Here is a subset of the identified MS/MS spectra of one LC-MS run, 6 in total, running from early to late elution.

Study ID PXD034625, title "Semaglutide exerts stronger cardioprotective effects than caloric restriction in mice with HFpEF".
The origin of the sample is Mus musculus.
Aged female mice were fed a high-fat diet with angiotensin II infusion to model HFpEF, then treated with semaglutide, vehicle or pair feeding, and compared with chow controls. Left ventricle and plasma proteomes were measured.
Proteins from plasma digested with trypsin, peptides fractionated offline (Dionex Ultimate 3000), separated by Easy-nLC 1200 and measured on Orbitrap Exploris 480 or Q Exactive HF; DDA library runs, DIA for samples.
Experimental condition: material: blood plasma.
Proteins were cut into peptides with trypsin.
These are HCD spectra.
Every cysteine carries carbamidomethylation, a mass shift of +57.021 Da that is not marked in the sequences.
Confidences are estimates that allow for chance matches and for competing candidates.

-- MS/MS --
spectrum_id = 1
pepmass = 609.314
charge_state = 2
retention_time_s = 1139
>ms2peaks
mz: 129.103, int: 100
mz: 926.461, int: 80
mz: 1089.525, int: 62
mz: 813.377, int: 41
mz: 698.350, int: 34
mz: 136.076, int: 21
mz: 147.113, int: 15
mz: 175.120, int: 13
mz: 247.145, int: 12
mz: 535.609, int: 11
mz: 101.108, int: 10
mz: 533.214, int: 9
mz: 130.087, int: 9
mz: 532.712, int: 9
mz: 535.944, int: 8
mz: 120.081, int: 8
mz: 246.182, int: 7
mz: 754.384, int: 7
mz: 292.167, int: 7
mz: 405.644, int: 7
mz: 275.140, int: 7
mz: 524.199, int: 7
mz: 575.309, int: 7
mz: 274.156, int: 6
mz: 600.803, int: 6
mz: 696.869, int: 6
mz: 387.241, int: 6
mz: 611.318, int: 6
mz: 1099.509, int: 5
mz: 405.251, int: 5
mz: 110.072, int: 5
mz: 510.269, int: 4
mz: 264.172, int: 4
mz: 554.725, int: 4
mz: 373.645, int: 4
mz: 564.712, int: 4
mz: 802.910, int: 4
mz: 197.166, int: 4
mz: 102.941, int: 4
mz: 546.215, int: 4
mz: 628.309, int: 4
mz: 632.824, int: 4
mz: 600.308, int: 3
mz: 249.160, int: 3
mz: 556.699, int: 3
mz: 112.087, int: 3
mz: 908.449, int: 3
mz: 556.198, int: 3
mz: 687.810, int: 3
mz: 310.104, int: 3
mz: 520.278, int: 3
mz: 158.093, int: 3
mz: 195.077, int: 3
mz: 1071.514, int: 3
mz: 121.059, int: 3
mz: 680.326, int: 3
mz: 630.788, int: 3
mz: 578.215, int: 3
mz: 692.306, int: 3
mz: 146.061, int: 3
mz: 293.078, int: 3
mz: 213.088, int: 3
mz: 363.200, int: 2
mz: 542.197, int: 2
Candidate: KYLDSTFTSR
Probability: 99%
Bonds covered: 8 of 9; Source protein: Coagulation factor V (F5, O88783); Organism: Mus musculus; Neutral mass: 1216.613 Da
Labelled peaks: a1 (101.108), imm R-NH3 (112.087), imm F (120.081), imm Y (136.076), y1-NH3 (158.093), y1 (175.120), a2 (264.172), b2-H2O (274.156), b2-NH3 (275.140), b2 (292.167), y3 (363.200), b3-H2O (387.241), b3 (405.251), y4 (510.269), b4 (520.278), p-H2O++ (600.308), p-NH3++ (600.803), y5 (611.318), y6 (698.350), y7 (813.377), y8-H2O (908.449), y8 (926.461), y9-H2O (1071.514), y9 (1089.525)

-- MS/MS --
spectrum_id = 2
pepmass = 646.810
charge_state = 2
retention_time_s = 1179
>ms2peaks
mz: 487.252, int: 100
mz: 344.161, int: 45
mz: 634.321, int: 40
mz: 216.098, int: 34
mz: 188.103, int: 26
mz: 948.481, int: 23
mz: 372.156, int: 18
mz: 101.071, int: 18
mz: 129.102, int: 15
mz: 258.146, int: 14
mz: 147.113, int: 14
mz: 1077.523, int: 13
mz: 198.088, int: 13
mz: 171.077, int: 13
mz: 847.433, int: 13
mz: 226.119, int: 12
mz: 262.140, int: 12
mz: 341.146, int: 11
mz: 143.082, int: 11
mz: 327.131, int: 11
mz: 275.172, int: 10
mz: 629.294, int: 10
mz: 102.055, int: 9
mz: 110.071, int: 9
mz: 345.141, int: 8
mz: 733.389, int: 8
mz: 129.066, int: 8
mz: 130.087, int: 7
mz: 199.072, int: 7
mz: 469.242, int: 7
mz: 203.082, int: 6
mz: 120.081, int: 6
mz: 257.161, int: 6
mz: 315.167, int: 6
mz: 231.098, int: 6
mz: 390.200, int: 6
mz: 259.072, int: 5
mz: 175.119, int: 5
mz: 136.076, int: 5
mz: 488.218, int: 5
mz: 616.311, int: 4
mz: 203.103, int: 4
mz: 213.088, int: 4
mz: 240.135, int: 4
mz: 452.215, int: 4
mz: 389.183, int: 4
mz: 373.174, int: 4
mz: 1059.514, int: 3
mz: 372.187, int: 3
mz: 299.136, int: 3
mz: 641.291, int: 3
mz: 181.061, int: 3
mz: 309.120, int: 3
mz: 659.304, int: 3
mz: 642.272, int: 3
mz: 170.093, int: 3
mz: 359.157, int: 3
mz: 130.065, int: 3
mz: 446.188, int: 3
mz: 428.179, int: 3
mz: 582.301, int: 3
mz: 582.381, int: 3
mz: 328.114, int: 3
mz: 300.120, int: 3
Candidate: NTETNVFPQDK
Probability: 99%
Bonds covered: 9 of 10; Source protein: Leukemia inhibitory factor receptor (Lifr, P42703); Organism: Mus musculus; Neutral mass: 1291.605 Da
Labelled peaks: imm Q (101.071), imm E (102.055), imm F (120.081), y1-H2O (129.102), y1-NH3 (130.087), y1 (147.113), a2 (188.103), b2-H2O (198.088), b2-NH3 (199.072), internal TE-CO (203.103), internal TE-H2O (213.088), b2 (216.098), internal PQ (226.119), internal TE (231.098), y2 (262.140), internal TNV (315.167), b3-H2O (327.131), b3-NH3 (328.114), internal PQD (341.146), b3 (345.141), y3-H2O (372.187), y3-NH3 (373.174), y3 (390.200), b4-H2O (428.179), b4 (446.188), y4-H2O (469.242), y4 (487.252), internal FPQD (488.218), y5-H2O (616.311), y5 (634.321), b6-H2O (641.291), b6-NH3 (642.272), b6 (659.304), y6 (733.389), y7 (847.433), y8 (948.481), y9-H2O (1059.514), y9 (1077.523)

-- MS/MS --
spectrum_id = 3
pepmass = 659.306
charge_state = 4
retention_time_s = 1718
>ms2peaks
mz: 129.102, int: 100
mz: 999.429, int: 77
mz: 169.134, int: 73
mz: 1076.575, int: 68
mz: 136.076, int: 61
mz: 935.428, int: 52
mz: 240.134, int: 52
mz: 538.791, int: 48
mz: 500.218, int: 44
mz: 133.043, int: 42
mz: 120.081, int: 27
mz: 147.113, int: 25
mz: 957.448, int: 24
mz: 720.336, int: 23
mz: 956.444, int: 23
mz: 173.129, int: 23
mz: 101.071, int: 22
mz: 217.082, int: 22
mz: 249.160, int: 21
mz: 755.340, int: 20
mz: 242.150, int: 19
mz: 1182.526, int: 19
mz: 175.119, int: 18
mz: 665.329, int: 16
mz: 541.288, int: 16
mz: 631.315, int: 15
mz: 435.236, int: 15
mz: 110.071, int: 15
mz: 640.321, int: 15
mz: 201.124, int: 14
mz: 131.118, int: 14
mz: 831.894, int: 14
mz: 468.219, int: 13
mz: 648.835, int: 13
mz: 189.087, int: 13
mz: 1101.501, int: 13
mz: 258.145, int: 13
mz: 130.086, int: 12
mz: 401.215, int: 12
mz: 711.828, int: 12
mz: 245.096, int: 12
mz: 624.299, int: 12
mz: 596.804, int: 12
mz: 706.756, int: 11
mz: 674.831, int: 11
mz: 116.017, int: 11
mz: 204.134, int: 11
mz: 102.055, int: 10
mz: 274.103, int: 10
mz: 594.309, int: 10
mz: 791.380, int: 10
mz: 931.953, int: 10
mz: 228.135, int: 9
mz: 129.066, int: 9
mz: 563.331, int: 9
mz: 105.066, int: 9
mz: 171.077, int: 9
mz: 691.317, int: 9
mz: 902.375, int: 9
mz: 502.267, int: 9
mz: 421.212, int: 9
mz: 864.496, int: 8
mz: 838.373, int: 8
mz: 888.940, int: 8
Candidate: KEPFYKVDGQSCPVPM(+15.99)MYQEGK
Probability: 90%
Could also be: KEPFYKVDGQSCPVPMM(+15.99)YQEGK - 5%
Bonds covered: 12 of 21; Source protein: Antithrombin-III (Serpinc1, P32261); Organism: Mus musculus; Neutral mass: 2633.195 Da
Labelled peaks for the leading candidate: imm Q (101.071), imm E (102.055), imm F (120.081), y1-H2O (129.102), y1-NH3 (130.086), imm C(cam) (133.043), imm Y (136.076), y1 (147.113), y2 (204.134), b2-H2O (240.134), b2 (258.145), y8-CH4SO++ (468.219), y8++ (500.218), b4 (502.267), b10++ (596.804), y5 (624.299), b11-H2O++ (631.315), b11++ (640.321), b5 (665.329), b12-NH3++ (711.828), b12++ (720.336), y6 (755.340), y7-CH4SO (838.373), y7 (902.375), y8-CH4SO (935.428), y8 (999.429)

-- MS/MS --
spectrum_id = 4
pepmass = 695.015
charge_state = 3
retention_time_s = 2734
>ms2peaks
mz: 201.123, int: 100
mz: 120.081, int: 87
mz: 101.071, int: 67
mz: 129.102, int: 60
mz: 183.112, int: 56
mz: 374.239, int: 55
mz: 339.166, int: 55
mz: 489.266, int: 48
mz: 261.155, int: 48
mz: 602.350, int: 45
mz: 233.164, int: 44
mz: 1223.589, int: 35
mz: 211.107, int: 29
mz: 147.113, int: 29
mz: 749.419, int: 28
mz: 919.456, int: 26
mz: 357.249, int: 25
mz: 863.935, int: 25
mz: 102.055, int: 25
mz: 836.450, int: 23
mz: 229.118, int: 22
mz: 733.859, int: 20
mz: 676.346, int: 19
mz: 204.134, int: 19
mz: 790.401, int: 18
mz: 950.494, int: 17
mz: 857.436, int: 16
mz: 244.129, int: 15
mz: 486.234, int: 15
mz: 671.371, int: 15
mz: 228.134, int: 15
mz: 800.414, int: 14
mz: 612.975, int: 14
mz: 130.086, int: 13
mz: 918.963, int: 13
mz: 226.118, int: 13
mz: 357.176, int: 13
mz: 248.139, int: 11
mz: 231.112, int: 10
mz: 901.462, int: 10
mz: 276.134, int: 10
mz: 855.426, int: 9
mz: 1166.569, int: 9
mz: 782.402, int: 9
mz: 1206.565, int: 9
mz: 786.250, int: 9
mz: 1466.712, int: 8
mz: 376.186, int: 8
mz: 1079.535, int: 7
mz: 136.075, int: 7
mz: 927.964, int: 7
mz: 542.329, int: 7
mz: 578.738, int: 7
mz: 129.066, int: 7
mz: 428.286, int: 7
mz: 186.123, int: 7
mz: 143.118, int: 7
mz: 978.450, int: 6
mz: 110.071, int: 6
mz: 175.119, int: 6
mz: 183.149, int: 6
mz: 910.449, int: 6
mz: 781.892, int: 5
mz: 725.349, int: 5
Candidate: EVQFLDKGSENSFIDLGGK
Probability: 99%
Bonds covered: 17 of 18; Source protein: Fibrinogen-like protein 1 (Fgl1, Q71KU9); Organism: Mus musculus; Neutral mass: 2082.023 Da
Labelled peaks: imm Q (101.071), a1 (102.055), imm F (120.081), y1-H2O (129.102), y1-NH3 (130.086), y1 (147.113), y2-H2O (186.123), a2 (201.123), y2 (204.134), b2-H2O (211.107), internal VQ (228.134), b2 (229.118), y3-NH3 (244.129), internal QF-CO (248.139), y3 (261.155), internal QF (276.134), b3-H2O (339.166), b3 (357.176), y4 (374.239), internal FLD (376.186), b4-H2O (486.234), y5 (489.266), y6 (602.350), y13++ (676.346), y14-NH3++ (725.349), y14++ (733.859), y7 (749.419), y15-NH3++ (781.892), y15++ (790.401), y8 (836.450), y16-NH3++ (855.426), y16++ (863.935), y17-H2O++ (918.963), y17-NH3++ (919.456), y17++ (927.964), y9 (950.494), y10 (1079.535), y11 (1166.569), y12-NH3 (1206.565), y12 (1223.589), y14 (1466.712)

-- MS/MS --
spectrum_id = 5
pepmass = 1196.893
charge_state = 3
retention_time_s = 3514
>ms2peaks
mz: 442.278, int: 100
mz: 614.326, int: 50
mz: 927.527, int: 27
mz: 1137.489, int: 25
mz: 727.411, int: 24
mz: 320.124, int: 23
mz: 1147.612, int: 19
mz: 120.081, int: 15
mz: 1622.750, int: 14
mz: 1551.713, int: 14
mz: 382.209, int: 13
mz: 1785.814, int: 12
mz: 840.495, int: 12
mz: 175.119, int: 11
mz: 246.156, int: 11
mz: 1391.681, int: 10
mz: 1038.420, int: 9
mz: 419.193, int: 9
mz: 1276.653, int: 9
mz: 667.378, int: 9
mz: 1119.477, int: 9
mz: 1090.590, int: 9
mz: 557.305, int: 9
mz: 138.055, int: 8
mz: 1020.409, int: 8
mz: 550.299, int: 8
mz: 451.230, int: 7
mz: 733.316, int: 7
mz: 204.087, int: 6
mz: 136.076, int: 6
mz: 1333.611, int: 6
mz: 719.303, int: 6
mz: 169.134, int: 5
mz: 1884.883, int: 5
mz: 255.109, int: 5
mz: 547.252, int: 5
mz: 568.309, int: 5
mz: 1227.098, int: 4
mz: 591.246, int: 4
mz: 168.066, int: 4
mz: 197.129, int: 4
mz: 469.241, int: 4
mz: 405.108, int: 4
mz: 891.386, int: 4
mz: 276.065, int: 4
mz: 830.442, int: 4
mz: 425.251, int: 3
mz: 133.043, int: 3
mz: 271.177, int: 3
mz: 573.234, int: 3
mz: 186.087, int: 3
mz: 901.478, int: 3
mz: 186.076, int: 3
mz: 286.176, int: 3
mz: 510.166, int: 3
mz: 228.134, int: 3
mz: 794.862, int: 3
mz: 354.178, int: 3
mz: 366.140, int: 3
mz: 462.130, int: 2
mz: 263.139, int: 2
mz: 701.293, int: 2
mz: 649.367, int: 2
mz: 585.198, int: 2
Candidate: DGFVQGEGTM(+15.99)VPVGQSVVYACDEGYSLIGDPVAR
Probability: 99%
Bonds covered: 24 of 33; Source protein: Complement component C7 (C7, D3YXF5); Organism: Mus musculus; Neutral mass: 3587.657 Da
Labelled peaks: imm F (120.081), imm C(cam) (133.043), imm Y (136.076), internal VP-CO (169.134), y1 (175.119), internal QG (186.087), internal VP (197.129), internal VQ (228.134), y2 (246.156), internal VY (263.139), internal CD (276.065), internal SVV (286.176), b3 (320.124), internal PVGQ (382.209), internal CDE (405.108), b4 (419.193), y4-NH3 (425.251), y4 (442.278), internal CDEG (462.130), internal PVGQS (469.241), internal YACD (510.166), b5 (547.252), y5 (557.305), internal PVGQSV (568.309), y6 (614.326), y7 (727.411), b7 (733.316), y8 (840.495), b9 (891.386), y9 (927.527), b10-H2O (1020.409), b10 (1038.420), y10 (1090.590), b11-H2O (1119.477), b11 (1137.489), y11 (1147.612), y12 (1276.653), b13 (1333.611), y13 (1391.681), y14 (1551.713), y15 (1622.750), y16 (1785.814), y17 (1884.883)

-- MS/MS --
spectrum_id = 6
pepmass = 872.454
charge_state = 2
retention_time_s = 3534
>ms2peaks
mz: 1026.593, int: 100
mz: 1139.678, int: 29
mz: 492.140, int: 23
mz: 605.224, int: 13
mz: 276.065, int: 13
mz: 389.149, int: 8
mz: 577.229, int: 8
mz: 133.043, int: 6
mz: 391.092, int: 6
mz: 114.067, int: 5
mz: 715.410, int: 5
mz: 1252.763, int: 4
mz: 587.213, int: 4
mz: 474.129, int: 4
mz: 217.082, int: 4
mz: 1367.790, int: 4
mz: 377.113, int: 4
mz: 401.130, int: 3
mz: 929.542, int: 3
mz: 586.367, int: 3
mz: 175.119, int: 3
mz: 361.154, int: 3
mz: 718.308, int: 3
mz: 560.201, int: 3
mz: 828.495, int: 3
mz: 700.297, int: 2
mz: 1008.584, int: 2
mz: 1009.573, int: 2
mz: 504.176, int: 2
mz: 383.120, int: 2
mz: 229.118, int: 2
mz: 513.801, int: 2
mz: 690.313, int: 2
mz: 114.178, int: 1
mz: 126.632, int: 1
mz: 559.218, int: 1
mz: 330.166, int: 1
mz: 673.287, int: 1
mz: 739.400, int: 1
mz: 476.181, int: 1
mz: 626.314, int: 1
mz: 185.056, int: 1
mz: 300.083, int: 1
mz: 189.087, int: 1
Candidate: TDCDILPTIENAIIR
Probability: 99%
Bonds covered: 10 of 14; Source protein: Complement factor H-related protein C (Cfhr4, Q0KHD3); Organism: Mus musculus; Neutral mass: 1742.893 Da
Labelled peaks: imm C(cam) (133.043), y1 (175.119), a2 (189.087), b2 (217.082), internal DI (229.118), internal DC (276.065), b3 (377.113), internal CDI (389.149), internal DCD (391.092), b4-H2O (474.129), b4 (492.140), internal DCDI (504.176), y9++ (513.801), a5 (577.229), y5 (586.367), b5-H2O (587.213), b5 (605.224), internal PTIENA (626.314), a6 (690.313), b6-H2O (700.297), y6 (715.410), b6 (718.308), y7 (828.495), y8 (929.542), y9-H2O (1008.584), y9-NH3 (1009.573), y9 (1026.593), y10 (1139.678), y11 (1252.763), y12 (1367.790)